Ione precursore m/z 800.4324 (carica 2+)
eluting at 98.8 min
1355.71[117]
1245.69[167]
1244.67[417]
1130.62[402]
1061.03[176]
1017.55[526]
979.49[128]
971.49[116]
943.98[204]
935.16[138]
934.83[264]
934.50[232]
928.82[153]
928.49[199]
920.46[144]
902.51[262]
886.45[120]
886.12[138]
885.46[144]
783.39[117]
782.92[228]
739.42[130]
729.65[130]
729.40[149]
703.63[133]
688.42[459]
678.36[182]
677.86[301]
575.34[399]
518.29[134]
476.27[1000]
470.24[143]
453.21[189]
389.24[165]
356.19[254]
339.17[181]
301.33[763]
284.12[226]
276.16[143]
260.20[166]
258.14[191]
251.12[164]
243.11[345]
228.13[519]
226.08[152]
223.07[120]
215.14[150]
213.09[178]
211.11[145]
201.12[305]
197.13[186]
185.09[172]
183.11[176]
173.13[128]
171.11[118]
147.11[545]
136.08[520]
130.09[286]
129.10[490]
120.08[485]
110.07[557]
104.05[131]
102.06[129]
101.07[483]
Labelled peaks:
- 147.11: y1
- 276.16: y2
- 389.24: y3
- 476.27: y4
- 575.34: y5
- 688.42: y6
- 902.51: y8
- 1017.55: y9
- 1130.62: y10
- 1244.67: y11
- 228.13: b2
- 356.19: b3
- 470.24: b4
- 129.10: y1-H2O
- 130.09: y1-NH3
- 258.14: y2-H2O
- 1355.71: y12-NH3
- 677.86: y12-H2O 2+
- 678.36: y12-NH3 2+
- 211.11: b2-NH3
- 339.17: b3-NH3
- 453.21: b4-NH3
- 173.13: internal-SL-CO
- 183.11: internal-SL-H2O
- 201.12: internal-SL
- 243.11: internal-NQ
- 101.07: Imm-Q
- 102.06: Imm-E
Top candidate: LNQNLN(deam)DVLVSLEK, very high
Modified residues: deamidation on N6 | Theoretical neutral mass: 1598.8516 Da | Bond coverage: 11 of 13 | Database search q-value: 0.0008 | From protein: Myc box-dependent-interacting protein 1 (Bin1, O08539) | Protein positions: 259-272 | Protein's organism: Mus musculus | Precursor neutral mass: 1598.850 Da

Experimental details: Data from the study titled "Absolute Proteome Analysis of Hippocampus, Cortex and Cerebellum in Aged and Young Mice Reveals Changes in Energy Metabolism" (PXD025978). Origin (species): Mus musculus. Sample details: strain: C57BL/10J; extract: SDS lysate, MED FASP LysC and trypsin digest. Protein cleavage by trypsin. Setup: Q Exactive HF, HCD.